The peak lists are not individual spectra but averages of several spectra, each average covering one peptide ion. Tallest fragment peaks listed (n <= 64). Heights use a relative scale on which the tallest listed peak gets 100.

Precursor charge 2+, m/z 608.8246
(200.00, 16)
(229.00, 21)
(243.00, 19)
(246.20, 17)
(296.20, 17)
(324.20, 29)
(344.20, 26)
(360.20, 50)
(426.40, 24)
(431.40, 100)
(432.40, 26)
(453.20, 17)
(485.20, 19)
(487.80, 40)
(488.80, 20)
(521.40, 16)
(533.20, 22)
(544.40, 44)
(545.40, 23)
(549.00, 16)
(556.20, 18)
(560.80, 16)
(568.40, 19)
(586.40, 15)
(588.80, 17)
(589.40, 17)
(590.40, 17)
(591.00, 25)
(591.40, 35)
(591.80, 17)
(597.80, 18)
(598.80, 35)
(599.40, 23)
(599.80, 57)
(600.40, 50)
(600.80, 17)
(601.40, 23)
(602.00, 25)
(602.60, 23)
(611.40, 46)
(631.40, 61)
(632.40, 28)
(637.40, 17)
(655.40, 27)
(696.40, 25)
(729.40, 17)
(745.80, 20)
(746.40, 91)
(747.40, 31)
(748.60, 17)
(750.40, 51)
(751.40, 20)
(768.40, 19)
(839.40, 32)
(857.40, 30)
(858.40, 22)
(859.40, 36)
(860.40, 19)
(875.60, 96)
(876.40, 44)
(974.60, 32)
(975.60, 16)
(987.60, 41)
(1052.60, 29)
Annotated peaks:
* 246.20 = y2
* 360.20 = y3
* 431.40 = y4
* 544.40 = y5
* 631.40 = y6
* 746.40 = y7
* 875.60 = y8
* 974.60 = y9
* 487.80 = y9++
* 243.00 = b2
* 586.40 = b5
* 857.40 = b8
* 729.40 = y7-NH3
* 324.20 = b3-H2O
* 453.20 = b4-H2O
* 568.40 = b5-H2O
* 655.40 = b6-H2O
* 768.40 = b7-H2O
* 839.40 = b8-H2O
* 1052.60 = b10-H2O
* 599.80 = precursor-H2O++
* 432.40 = y4 iso1
* 632.40 = y6 iso1
* 747.40 = y7 iso1
* 876.40 = y8 iso1
* 975.60 = y9 iso1
What it could be:
  ELVEDSIANVK (prob. 99%)
Calculated mass: 1215.6347 Da
Share of listed intensity explained: 52%
Cleavages seen: 8 of 10
From protein: Protein-L-isoaspartate(D-aspartate) O-methyltransferase (pcmt, Q92047)
Location: 114-124
Protein's organism: Danio rerio
Order not shown by the fragments: E1-L2, V10-K11

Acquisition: Sample source (organism): Danio rerio. The experiment used CID for fragmentation. MS2 resolution: low (0.5 m/z tolerance).